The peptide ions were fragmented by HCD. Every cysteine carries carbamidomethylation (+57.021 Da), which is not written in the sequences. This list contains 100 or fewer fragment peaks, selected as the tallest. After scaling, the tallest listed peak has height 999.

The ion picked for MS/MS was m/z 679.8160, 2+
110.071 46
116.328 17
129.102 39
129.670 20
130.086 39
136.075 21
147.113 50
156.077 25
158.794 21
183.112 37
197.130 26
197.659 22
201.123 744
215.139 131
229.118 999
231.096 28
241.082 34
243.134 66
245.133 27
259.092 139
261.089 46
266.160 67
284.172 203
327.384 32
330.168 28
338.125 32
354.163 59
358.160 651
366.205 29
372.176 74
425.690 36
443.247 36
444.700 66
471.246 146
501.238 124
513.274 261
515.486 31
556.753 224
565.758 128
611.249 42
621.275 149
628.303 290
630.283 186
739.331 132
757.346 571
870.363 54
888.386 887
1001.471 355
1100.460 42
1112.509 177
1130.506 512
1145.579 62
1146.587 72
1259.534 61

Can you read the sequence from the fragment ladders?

The neutral mass calculated from the precursor m/z 679.8160 and charge 2+ is 1357.617 Da.

y ladder from the C-terminus, baseline water + proton = 19.018:
y1 147.113: +128.095 = K
y2 284.172: +137.059 = H
y4 513.274: +229.102 = a gap consistent with Q + T
y5 628.303: +115.029 = D
y6 757.346: +129.043 = E
y7 888.386: +131.040 = M
y8 1001.471: +113.085 = L/I
y9 1130.506: +129.035 = E
Interval from the last y ion to the full peptide (MH+): 228.12 = a gap consistent with D + L/I, or E + V

b fragments, read from the N-terminus, starting with one proton (1.007):
b2 229.118: +228.111 = a gap consistent with D + L/I, or E + V, or M + P
b3 358.160: +129.042 = E
b4 471.246: +113.086 = L/I

Result: [228.111 Da]ELMED[229.102 Da]HK, incomplete where a mass is shown. Each L may be isoleucine.

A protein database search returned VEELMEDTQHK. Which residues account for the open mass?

- VE: calculated 228.111, observed 228.111
- TQ: calculated 229.106, observed 229.102
Calculated mass 1357.618 Da; observed 1357.617 Da.

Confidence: high
Peak identities: 229.118 b2; 888.386 y7; 201.123 a2; 358.160 b3; 757.346 y6; 1130.506 y9; 1001.471 y8; 628.303 y5; 513.274 y4; 556.753 y9-H2O++; 284.172 y2; 630.283 y10++; 1112.509 y9-H2O; 621.275 y10-H2O++; 471.246 b4; 259.092 EE internal; 739.331 y6-H2O; 215.139 EL-CO internal; 565.758 y9++; 501.238 y8++; 372.176 EEL internal; 266.160 y2-H2O; 444.700 y7++; 243.134 EL internal; 354.163 EEL-H2O internal; 147.113 y1; 261.089 ME internal; 110.071 imm. H; 129.102 y1-H2O; 130.086 y1-NH3; 443.247 a4; 241.082 EE-H2O internal; 231.096 EE-CO internal; 330.168 a3; 245.133 LM internal